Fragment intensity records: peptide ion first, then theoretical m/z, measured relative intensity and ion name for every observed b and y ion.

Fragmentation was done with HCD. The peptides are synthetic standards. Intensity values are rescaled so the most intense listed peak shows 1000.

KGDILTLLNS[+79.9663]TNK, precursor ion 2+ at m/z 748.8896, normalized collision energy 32
Ion at 1083.54, int. 310 "y9"
Ion at 970.46, int. 548 "y8"
Ion at 968.58, int. 476 "b9"
Ion at 869.41, int. 238 "y7"
Ion at 854.53, int. 691 "b8"
Ion at 756.33, int. 333 "y6"
Ion at 741.45, int. 715 "b7"
Ion at 643.24, int. 286 "y5"
Ion at 628.37, int. 476 "b6"
Ion at 527.32, int. 1000 "b5"
Ion at 414.23, int. 858 "b4"
Ion at 371.23, int. 333 "b7^2+"
Ion at 362.20, int. 333 "y3"
Ion at 301.15, int. 810 "b3"
Ion at 261.16, int. 524 "y2"
Ion at 186.12, int. 214 "b2"
Ion at 147.11, int. 667 "y1"

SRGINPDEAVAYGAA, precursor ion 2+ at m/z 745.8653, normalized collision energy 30
Ion at 1330.64, int. 120 "b13"
Ion at 1273.62, int. 200 "b12"
Ion at 1110.55, int. 1000 "b11"
Ion at 1039.52, int. 610 "b10"
Ion at 940.45, int. 730 "b9"
Ion at 869.41, int. 240 "b8"
Ion at 740.37, int. 190 "b7"
Ion at 702.35, int. 30 "y14^2+"
Ion at 665.82, int. 180 "b13^2+"
Ion at 637.31, int. 100 "b12^2+"
Ion at 555.78, int. 570 "b11^2+"
Ion at 551.28, int. 20 "y6"
Ion at 528.29, int. 310 "b5"
Ion at 520.26, int. 720 "b10^2+"
Ion at 470.73, int. 960 "b9^2+"
Ion at 452.21, int. 80 "y5"
Ion at 435.21, int. 320 "b8^2+"
Ion at 414.25, int. 80 "b4"
Ion at 381.18, int. 280 "y4"
Ion at 370.69, int. 50 "b7^2+"
Ion at 244.14, int. 20 "b2"
Ion at 218.11, int. 210 "y3"
Ion at 161.09, int. 240 "y2"

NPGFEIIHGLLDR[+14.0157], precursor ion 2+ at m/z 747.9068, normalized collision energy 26
Ion at 1306.68, int. 50 "b12"
Ion at 1283.71, int. 130 "y11"
Ion at 1226.69, int. 190 "y10"
Ion at 1079.62, int. 340 "y9"
Ion at 950.58, int. 290 "y8"
Ion at 908.46, int. 180 "b8"
Ion at 837.49, int. 450 "y7"
Ion at 771.40, int. 150 "b7"
Ion at 724.41, int. 530 "y6"
Ion at 690.89, int. 1000 "y12^2+"
Ion at 658.32, int. 270 "b6"
Ion at 642.36, int. 690 "y11^2+"
Ion at 613.85, int. 60 "y10^2+"
Ion at 587.35, int. 350 "y5"
Ion at 545.24, int. 150 "b5"
Ion at 530.33, int. 40 "y4"
Ion at 416.19, int. 50 "b4"
Ion at 269.12, int. 60 "b3"
Ion at 212.10, int. 160 "b2"
Ion at 189.13, int. 150 "y1"

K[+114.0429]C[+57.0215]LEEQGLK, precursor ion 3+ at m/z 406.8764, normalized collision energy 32
Ion at 976.48, int. 60 "y8"
Ion at 816.45, int. 390 "y7"
Ion at 703.36, int. 1000 "y6"
Ion at 645.30, int. 110 "b4"
Ion at 574.32, int. 830 "y5"
Ion at 516.26, int. 390 "b3"
Ion at 445.28, int. 330 "y4"
Ion at 403.18, int. 660 "b2"
Ion at 317.22, int. 730 "y3"
Ion at 260.20, int. 120 "y2"
Ion at 147.11, int. 700 "y1"

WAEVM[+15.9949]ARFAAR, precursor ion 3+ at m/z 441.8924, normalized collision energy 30
Ion at 691.40, int. 31 "y6"
Ion at 620.36, int. 31 "y5"
Ion at 569.30, int. 1000 "y10^2+"
Ion at 533.78, int. 584 "y9^2+"
Ion at 469.26, int. 246 "y8^2+"
Ion at 464.26, int. 46 "y4"
Ion at 419.72, int. 77 "y7^2+"
Ion at 346.20, int. 46 "y6^2+"
Ion at 317.19, int. 15 "y3"
Ion at 258.12, int. 46 "b2"
Ion at 175.12, int. 123 "y1"

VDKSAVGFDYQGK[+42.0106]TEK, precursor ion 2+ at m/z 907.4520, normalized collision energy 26
Ion at 1471.71, int. 290 "y13"
Ion at 1384.67, int. 220 "y12"
Ion at 1313.64, int. 380 "y11"
Ion at 1214.57, int. 1000 "y10"
Ion at 1210.57, int. 40 "b11"
Ion at 1157.55, int. 170 "y9"
Ion at 1010.48, int. 200 "y8"
Ion at 919.45, int. 50 "b9"
Ion at 895.45, int. 160 "y7"
Ion at 857.92, int. 100 "y15^2+"
Ion at 804.43, int. 50 "b8"
Ion at 800.40, int. 410 "y14^2+"
Ion at 732.39, int. 30 "y6"
Ion at 657.36, int. 40 "b7"
Ion at 604.33, int. 140 "y5"
Ion at 600.34, int. 420 "b6"
Ion at 501.27, int. 230 "b5"
Ion at 430.23, int. 70 "b4"
Ion at 377.20, int. 90 "y3"
Ion at 343.20, int. 90 "b3"
Ion at 276.16, int. 40 "y2"

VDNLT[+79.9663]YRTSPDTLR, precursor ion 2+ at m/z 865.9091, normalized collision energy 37
Ion at 789.41, int. 290 "y7"
Ion at 758.86, int. 60 "y12^2+"
Ion at 688.36, int. 260 "y6"
Ion at 601.33, int. 150 "y5"
Ion at 554.79, int. 480 "y9^2+"
Ion at 473.26, int. 80 "y8^2+"
Ion at 389.25, int. 1000 "y3"
Ion at 329.15, int. 220 "b3"
Ion at 288.20, int. 130 "y2"
Ion at 215.10, int. 100 "b2"
Ion at 175.12, int. 670 "y1"

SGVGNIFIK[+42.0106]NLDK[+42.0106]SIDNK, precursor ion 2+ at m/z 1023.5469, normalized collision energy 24
Ion at 1802.96, int. 10 "y15"
Ion at 1785.94, int. 50 "b16"
Ion at 1745.94, int. 10 "y14"
Ion at 1670.91, int. 20 "b15"
Ion at 1631.90, int. 90 "y13"
Ion at 1557.83, int. 20 "b14"
Ion at 1518.82, int. 840 "y12"
Ion at 1470.80, int. 100 "b13"
Ion at 1371.75, int. 500 "y11"
Ion at 1300.69, int. 80 "b12"
Ion at 1258.66, int. 1000 "y10"
Ion at 1185.66, int. 140 "b11"
Ion at 1088.56, int. 770 "y9"
Ion at 1072.58, int. 80 "b10"
Ion at 974.52, int. 230 "y8"
Ion at 958.54, int. 260 "b9"
Ion at 951.52, int. 60 "y16^2+"
Ion at 901.99, int. 100 "y15^2+"
Ion at 893.47, int. 20 "b16^2+"
Ion at 873.48, int. 30 "y14^2+"
Ion at 861.43, int. 420 "y7"
Ion at 816.45, int. 30 "y13^2+"
Ion at 788.43, int. 280 "b8"
Ion at 759.91, int. 60 "y12^2+"
Ion at 746.40, int. 320 "y6"
Ion at 686.38, int. 10 "y11^2+"
Ion at 675.35, int. 200 "b7"
Ion at 629.84, int. 20 "y10^2+"
Ion at 576.30, int. 520 "y5"
Ion at 528.28, int. 590 "b6"
Ion at 489.27, int. 190 "y4"
Ion at 415.19, int. 220 "b5"
Ion at 376.18, int. 470 "y3"
Ion at 301.15, int. 40 "b4"
Ion at 261.16, int. 350 "y2"
Ion at 244.13, int. 100 "b3"
Ion at 147.11, int. 70 "y1"